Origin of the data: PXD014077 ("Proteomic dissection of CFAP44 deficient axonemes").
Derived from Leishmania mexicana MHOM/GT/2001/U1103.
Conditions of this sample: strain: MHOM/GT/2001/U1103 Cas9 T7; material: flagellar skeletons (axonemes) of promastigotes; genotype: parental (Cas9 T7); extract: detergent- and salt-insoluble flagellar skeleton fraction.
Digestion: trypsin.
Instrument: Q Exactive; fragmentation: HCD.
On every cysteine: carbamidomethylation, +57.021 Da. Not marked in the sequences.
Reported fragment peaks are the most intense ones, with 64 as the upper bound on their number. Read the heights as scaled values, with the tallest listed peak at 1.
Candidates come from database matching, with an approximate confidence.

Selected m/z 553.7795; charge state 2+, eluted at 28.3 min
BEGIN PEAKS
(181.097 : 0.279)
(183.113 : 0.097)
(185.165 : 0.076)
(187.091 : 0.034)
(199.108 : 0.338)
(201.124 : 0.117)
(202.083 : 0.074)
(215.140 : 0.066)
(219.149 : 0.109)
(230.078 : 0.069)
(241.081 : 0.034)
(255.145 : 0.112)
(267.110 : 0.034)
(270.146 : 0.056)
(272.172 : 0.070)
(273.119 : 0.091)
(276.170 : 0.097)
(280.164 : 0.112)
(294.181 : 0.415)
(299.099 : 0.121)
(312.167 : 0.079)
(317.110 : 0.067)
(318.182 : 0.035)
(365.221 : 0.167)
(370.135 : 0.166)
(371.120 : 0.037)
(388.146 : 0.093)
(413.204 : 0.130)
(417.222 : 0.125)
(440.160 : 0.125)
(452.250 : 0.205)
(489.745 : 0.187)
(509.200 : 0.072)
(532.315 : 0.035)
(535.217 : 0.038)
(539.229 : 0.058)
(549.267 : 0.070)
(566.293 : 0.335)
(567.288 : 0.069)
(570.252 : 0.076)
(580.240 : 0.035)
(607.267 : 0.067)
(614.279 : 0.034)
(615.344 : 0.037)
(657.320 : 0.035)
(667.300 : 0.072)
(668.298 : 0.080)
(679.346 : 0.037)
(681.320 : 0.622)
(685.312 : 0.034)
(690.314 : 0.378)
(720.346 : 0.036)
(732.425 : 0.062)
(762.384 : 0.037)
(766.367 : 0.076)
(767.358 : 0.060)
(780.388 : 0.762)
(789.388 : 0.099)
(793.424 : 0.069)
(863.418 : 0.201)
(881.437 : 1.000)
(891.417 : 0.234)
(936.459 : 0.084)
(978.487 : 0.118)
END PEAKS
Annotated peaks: 294.181 = y2 | 365.221 = y3 | 452.250 = y4 | 566.293 = y5 | 681.320 = y6 | 780.388 = y7 | 881.437 = y8 | 978.487 = y9 | 489.745 = y9(2+) | 276.170 = y2-H2O | 549.267 = y5-NH3 | 762.384 = y7-H2O | 863.418 = y8-H2O | 181.097 = int(PT-H2O) | 183.113 = int(TV-H2O) | 199.108 = int(PT) | 201.124 = int(TV) | 202.083 = int(NS) | 230.078 = int(DN) | 270.146 = int(APT) | 273.119 = int(NSA) | 299.099 = int(DNS-H2O) | 317.110 = int(DNS) | 388.146 = int(DNSA) | 413.204 = int(PTVD) | 614.279 = int(PTVDNS)
Peptide call: GAPTVDNSAFK (99%)
Modifications: none
Chemical formula: C48H75N13O17
Monoisotopic mass: 1105.5404 Da
Bond coverage: 8 of 10
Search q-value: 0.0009
Protein match: Enkurin domain-containing protein (LMXM_24_0100, E9AWK0)
Taxon: Leishmania mexicana
Measured neutral mass: 1105.544 Da
Residues whose order the peaks leave open: G1-A2, F10-K11